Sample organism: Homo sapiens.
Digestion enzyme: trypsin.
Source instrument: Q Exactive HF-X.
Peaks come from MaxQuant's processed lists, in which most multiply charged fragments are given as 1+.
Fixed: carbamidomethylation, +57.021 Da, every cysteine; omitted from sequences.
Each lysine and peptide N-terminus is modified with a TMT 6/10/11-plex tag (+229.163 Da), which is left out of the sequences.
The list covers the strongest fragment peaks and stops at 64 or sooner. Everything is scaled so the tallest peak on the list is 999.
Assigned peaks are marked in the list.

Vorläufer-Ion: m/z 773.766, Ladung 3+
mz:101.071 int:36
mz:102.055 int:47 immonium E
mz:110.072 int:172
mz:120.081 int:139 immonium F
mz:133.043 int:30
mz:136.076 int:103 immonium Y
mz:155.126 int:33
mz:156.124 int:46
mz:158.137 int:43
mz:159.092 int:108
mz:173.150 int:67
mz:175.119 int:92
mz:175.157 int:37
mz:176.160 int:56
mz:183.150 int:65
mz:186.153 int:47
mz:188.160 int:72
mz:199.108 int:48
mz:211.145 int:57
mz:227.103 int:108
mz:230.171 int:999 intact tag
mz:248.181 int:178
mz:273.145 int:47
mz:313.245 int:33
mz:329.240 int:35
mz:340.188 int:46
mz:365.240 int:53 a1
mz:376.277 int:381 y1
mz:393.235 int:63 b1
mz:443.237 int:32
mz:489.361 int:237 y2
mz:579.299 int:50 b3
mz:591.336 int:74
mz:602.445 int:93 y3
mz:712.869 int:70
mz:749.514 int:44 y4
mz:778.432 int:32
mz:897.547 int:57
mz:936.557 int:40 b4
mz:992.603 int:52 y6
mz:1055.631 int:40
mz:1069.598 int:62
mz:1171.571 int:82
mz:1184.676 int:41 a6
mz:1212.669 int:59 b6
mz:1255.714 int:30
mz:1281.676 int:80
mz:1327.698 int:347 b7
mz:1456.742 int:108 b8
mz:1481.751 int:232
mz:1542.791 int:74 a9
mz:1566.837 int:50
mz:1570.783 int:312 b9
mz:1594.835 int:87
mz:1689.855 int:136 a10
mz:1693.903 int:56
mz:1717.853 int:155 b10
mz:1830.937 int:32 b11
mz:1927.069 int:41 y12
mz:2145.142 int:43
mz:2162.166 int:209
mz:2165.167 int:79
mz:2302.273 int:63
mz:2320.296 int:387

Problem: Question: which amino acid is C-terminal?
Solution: Lysine, written K.

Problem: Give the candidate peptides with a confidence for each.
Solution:
- YGEKFEDENFILK | 0.99

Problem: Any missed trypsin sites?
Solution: 1: after K4.

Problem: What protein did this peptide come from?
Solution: Peptidyl-prolyl cis-trans isomerase A (PPIA, P62937), residues 79 to 91.

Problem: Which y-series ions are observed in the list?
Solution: y1, y2, y3, y4, y6 and y12.

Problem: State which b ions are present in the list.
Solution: b1, b3, b4, b6, b7, b8, b9, b10 and b11.